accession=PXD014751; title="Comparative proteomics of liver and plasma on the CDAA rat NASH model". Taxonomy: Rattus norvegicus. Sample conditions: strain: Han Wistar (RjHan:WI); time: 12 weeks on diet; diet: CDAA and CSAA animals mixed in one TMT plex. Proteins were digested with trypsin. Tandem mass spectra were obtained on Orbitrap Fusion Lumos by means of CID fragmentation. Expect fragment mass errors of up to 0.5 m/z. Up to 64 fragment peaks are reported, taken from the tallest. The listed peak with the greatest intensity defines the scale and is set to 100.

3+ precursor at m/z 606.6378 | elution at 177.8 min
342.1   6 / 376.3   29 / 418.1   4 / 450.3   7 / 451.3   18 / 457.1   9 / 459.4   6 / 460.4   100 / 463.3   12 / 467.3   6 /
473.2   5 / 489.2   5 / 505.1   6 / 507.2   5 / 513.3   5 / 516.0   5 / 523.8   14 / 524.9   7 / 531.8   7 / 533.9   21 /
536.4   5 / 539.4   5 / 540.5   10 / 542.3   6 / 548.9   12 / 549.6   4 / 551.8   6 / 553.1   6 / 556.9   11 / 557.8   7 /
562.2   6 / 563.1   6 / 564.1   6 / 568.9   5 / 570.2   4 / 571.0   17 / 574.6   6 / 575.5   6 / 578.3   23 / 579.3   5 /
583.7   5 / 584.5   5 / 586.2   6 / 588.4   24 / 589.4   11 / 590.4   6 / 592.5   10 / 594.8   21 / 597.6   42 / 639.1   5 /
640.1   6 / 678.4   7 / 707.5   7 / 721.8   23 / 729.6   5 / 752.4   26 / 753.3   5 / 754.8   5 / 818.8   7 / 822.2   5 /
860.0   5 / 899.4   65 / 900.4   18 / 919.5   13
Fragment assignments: 376.3 -> y1 +K[+229.1629]; 463.3 -> y2 +S; 578.3 -> y3 +D; 919.5 -> y6 +PDE; 460.4 -> y6^2+; 533.9 -> y7^2+ +F; 752.4 -> b4; 899.4 -> b5 +F; 721.8 -> b10^2+; 451.3 -> y6-H2O^2+; 579.3 -> y3 M+1; 753.3 -> b4 M+1; 900.4 -> b5 M+1
Candidate: [+229.1629]-MDIYFPDEDSK[+229.1629] (prob. 0.99)
Molecular formula: C76[13C]8H126N14[15N]2O26S | Calculated monoisotopic mass: 1816.8959 Da | Error: -2.4 ppm | Explained intensity: 47% | Bond coverage: 5 of 10 | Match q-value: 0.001 | Order not shown by the fragments: M1-Y4, P6-E8